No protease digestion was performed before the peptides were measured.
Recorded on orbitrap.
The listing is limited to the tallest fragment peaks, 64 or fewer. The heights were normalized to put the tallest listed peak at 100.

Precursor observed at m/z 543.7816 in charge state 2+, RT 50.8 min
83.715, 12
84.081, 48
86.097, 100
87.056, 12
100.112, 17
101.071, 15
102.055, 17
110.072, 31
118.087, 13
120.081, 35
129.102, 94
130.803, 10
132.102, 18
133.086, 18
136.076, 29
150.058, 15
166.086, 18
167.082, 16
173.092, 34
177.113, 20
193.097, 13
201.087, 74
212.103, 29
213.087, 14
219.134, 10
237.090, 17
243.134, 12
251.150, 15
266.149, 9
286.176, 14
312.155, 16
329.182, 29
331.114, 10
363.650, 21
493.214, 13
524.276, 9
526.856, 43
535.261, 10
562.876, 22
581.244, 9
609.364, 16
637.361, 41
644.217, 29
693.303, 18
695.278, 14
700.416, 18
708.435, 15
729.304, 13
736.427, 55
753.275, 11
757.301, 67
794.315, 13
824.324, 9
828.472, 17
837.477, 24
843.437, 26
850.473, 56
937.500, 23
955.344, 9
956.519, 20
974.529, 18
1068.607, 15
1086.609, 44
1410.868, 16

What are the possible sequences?
1. HRVMLVNSM: almost certain

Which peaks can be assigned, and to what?
m/z 86.097: imm. L/I
m/z 87.056: imm. N
m/z 110.072: imm. H
m/z 150.058: y1
m/z 237.090: y2
m/z 524.276: b4
m/z 609.364: a5
m/z 637.361: b5
m/z 708.435: a6
m/z 736.427: b6
m/z 850.473: b7
m/z 937.500: b8

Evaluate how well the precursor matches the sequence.
With a calculated m/z of 543.7810, the error comes to +1.1 ppm.

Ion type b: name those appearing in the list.
b4, b5, b6, b7 and b8.